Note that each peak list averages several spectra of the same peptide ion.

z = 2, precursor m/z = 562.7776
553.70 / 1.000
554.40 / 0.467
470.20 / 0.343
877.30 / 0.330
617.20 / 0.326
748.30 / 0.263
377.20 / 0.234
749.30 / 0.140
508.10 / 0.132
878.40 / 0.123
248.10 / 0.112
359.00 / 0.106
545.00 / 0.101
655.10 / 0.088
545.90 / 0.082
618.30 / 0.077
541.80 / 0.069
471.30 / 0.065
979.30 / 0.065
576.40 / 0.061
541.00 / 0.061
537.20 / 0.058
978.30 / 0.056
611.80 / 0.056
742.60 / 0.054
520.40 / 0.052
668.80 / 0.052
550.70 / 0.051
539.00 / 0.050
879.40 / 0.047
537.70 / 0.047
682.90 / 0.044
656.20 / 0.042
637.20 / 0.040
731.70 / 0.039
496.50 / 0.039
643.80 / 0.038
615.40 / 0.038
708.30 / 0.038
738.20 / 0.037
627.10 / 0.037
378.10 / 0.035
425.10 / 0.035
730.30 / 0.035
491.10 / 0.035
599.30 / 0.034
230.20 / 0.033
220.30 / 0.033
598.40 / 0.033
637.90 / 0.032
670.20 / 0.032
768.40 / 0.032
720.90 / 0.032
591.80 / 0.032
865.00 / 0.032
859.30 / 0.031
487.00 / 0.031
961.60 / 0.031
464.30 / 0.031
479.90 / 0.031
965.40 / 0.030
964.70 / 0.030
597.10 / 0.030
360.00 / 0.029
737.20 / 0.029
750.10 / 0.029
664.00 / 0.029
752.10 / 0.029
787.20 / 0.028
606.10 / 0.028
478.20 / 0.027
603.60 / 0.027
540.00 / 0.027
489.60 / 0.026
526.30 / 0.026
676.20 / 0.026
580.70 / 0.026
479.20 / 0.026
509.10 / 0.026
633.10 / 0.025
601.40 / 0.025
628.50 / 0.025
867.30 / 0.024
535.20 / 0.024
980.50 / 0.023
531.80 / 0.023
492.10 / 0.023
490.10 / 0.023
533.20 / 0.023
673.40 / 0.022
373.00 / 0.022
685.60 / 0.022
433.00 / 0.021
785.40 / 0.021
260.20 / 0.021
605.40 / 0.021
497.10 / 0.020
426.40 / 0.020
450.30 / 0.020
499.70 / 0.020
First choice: C(cam)SEMFPLLK
Confidence: 0.99
Modifications: carbamidomethylation on C1
Explained intensity: 53%
Bond coverage: 7 of 8
From protein: Glycogen synthase (glgA, P0A6U8)
Taxon: Escherichia coli
Residues whose order the peaks leave open: C1-S2
Peak assignments: parent-H2O++ 553.70; y4+ 470.20; y7+ 877.30; y5+ 617.20; y6+ 748.30; b3+ 377.20; y6+ 13C 749.30; b4+ 508.10; y7+ 13C 878.40; b2+ 248.10; b3-H2O+ 359.00; b5+ 655.10; y5+ 13C 618.30; y4+ 13C 471.30; b8+ 978.30; b5+ 13C 656.20; b3+ 13C 378.10; b3-H2O+ 13C 360.00; b6+ 752.10; b4+ 13C 509.10; y2+ 260.20

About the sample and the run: The origin of the sample is Escherichia coli. The fragments were produced by CID. Expect fragment mass errors of up to 0.5 m/z.